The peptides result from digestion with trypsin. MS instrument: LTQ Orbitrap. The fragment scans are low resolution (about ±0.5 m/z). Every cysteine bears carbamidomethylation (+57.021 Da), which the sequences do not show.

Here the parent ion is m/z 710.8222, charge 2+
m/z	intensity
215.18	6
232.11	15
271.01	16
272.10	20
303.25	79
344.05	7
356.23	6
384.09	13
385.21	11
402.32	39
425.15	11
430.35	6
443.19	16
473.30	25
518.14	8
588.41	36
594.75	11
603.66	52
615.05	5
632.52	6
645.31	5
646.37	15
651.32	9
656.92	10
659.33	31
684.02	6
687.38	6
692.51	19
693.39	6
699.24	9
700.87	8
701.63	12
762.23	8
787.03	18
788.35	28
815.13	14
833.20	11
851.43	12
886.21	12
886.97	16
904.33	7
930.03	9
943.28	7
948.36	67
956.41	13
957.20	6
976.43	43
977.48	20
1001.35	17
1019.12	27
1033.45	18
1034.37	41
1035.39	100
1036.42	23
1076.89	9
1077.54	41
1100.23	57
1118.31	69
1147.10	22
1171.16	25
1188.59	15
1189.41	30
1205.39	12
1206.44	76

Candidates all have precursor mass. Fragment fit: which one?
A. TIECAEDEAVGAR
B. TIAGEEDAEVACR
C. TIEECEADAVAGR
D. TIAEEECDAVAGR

The answer is C. b and y ions matched to peaks: 11 for A, 4 for B, 18 for C and 13 for D.

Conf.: 0.99
Ions assigned: {"y3": 303.25, "y11": 1206.44, "b10": 1118.31, "y9 or b8": 948.36, "y11^2+": 603.66, "y10": 1077.54, "y4": 402.32, "y6": 588.41, "y7": 659.33, "b11": 1189.41, "y8": 788.35, "y5 or b4": 473.30, "b9-H2O": 1001.35, "y2": 232.11, "y4-H2O": 384.09, "parent-H2O^2+": 701.63, "b7": 833.20, "b6": 762.23, "b3": 344.05, "b5-H2O": 615.05}